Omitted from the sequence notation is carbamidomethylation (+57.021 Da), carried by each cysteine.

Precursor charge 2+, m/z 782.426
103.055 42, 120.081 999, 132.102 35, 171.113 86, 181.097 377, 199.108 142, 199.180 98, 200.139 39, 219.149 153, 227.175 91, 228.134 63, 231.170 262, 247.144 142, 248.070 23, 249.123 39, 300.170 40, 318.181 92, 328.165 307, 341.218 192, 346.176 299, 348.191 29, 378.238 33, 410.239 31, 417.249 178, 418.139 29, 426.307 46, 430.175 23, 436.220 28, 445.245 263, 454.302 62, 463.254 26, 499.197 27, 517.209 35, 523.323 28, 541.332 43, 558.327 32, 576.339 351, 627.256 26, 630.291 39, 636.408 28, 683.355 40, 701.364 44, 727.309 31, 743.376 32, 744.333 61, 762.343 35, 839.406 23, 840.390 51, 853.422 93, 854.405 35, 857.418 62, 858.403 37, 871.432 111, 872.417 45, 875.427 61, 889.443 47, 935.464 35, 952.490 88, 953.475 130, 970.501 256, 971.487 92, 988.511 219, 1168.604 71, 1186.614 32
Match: LLNLSCSTVPTFVL, probability 99%
Calculated mass: 1562.8378 Da | Matched intensity: 79% | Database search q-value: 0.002 | Precursor neutral mass: 1562.837 Da | Order not shown by the fragments: S7-T8, P10-T11
Annotation:
120.081 → imm(F)
181.097 → int(PT-H2O)
576.339 → y5
328.165 → int(PTF-H2O)
346.176 → int(PTF)
445.245 → int(VPTF)
231.170 → y2
970.501 → b9-H2O
988.511 → b9
341.218 → b3
219.149 → int(FV-CO)
247.144 → int(FV)
199.108 → int(PT)
871.432 → b8-H2O
199.180 → a2
971.487 → b9-NH3
227.175 → b2
171.113 → int(PT-CO)
1168.604 → b11-H2O
228.134 → int(LN)
454.302 → b4
889.443 → b8
426.307 → a4
872.417 → b8-NH3
701.364 → b6
541.332 → b5
683.355 → b6-H2O
200.139 → int(LN-CO)
249.123 → int(TF)
132.102 → y1
378.238 → y3
558.327 → y5-H2O
1186.614 → b11
348.191 → int(TFV)
523.323 → b5-H2O
248.070 → int(SC)

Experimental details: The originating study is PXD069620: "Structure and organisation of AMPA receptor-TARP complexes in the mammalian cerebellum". Source organism: Sus scrofa domesticus. The sample: material: cerebellar synaptosome AMPA receptor complexes; treatment: GluA4 nanobody (Nb74) pull-down. Digest: trypsin. Fragment spectra were generated by HCD and measured on Q Exactive Plus.